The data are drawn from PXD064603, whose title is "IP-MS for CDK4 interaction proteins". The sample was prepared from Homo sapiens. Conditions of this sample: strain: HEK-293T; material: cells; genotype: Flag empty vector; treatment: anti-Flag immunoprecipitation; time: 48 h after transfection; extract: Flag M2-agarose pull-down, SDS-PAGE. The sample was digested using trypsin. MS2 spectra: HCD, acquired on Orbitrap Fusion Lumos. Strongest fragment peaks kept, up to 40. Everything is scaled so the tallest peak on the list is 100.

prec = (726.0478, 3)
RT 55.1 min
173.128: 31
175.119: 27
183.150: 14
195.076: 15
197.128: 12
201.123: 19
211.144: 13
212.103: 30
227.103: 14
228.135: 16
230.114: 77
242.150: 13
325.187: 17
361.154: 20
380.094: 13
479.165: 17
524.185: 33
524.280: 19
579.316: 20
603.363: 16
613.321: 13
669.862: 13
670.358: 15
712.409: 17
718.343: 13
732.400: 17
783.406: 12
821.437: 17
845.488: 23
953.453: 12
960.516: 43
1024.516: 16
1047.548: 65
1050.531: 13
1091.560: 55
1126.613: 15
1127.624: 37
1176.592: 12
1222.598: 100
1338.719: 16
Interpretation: SLPYPGLSSVQPEELIYQR
Confidence: probable, 90%
PTMs: none; Calculated mass: 2175.1212 Da; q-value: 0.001; Protein: Coiled-coil and C2 domain-containing protein 2A (CC2D2A, Q9P2K1); Neutral mass: 2175.122 Da
Peak identities:
ion	m/z
y8	1047.55
a2	173.13
y1	175.12
y4	579.32
b2	201.12
y8^2	524.28
internal-VQP	325.19
y6	821.44